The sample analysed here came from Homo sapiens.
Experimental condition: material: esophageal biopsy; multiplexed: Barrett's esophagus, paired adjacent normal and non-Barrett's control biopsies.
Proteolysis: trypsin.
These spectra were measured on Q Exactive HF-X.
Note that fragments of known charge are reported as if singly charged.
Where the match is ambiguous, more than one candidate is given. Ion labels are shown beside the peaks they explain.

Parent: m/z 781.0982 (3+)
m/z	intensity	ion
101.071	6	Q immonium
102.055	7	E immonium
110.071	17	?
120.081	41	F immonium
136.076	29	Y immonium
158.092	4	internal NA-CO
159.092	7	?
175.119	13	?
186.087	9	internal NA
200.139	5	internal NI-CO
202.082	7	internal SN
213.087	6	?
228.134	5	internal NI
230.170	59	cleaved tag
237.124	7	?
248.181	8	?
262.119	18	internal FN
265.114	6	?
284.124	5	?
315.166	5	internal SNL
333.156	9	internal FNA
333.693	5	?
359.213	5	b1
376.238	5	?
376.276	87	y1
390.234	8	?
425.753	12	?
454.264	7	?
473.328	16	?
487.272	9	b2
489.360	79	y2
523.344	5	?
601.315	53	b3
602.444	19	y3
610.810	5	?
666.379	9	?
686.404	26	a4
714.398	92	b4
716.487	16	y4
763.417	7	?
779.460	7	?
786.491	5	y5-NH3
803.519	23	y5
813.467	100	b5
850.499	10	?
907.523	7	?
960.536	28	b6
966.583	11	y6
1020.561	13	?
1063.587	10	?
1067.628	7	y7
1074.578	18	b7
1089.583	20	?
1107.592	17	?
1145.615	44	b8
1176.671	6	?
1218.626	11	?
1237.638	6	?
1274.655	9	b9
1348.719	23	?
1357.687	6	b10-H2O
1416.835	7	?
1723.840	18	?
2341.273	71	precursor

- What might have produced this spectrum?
  (tmt)-EQNIVFNAETYSNLIK(tmt) - firm

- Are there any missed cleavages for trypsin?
  Zero.